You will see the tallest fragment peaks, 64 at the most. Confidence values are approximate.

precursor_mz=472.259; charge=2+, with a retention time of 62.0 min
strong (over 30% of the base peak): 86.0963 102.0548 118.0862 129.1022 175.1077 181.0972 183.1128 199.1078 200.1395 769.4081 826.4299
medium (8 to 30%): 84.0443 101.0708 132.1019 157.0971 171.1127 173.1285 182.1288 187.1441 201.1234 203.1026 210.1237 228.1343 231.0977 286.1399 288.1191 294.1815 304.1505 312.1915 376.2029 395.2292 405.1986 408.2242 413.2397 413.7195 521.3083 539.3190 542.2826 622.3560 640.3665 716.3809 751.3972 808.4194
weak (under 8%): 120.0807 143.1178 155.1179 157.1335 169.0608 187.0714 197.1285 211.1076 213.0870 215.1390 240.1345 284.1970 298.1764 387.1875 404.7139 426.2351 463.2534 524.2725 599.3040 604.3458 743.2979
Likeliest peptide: QVPTITEGV
Certainty: near certain, 99%
Formula: C41H70N10O15
Calculated monoisotopic mass: 942.5022 Da
Protein match: Stalled ribosome sensor GCN1 (GCN1, Q92616)
Residues: 482-490
Species: Homo sapiens
Neutral mass: 942.503 Da
Assignments:
118.0862 y1
175.1077 y2
304.1505 y3
405.1986 y4
716.3809 y7
228.1343 b2
426.2351 b4
539.3190 b5
640.3665 b6
769.4081 b7
826.4299 b8
157.0971 y2-H2O
286.1399 y3-H2O
387.1875 y4-H2O
210.1237 b2-H2O
211.1076 b2-NH3
408.2242 b4-H2O
521.3083 b5-H2O
622.3560 b6-H2O
751.3972 b7-H2O
808.4194 b8-H2O
101.0708 a1
200.1395 a2
463.2534 precursor-H2O^2
169.0608 int(EG-H2O)
171.1127 int(PT-CO)
181.0972 int(PT-H2O)
187.0714 int(EG)
187.1441 int(TI-CO)
197.1285 int(VP)
199.1078 int(PT)
203.1026 int(TE-CO)
213.0870 int(TE-H2O)
215.1390 int(TI)
231.0977 int(TE)
288.1191 int(TEG)
294.1815 int(PTI-H2O)
298.1764 int(VPT)
312.1915 int(PTI)
413.2397 int(PTIT)
542.2826 int(PTITE)
599.3040 int(PTITEG)
84.0443 imm. E-H2O
86.0963 imm. L/I
102.0548 imm. E

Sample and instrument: This one is from Homo sapiens. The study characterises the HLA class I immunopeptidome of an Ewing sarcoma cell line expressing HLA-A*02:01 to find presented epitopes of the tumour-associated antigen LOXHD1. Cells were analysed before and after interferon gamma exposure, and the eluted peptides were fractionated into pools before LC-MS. Was there a digestion step? No, the peptides were measured without protease treatment. Setup: Orbitrap Fusion, HCD.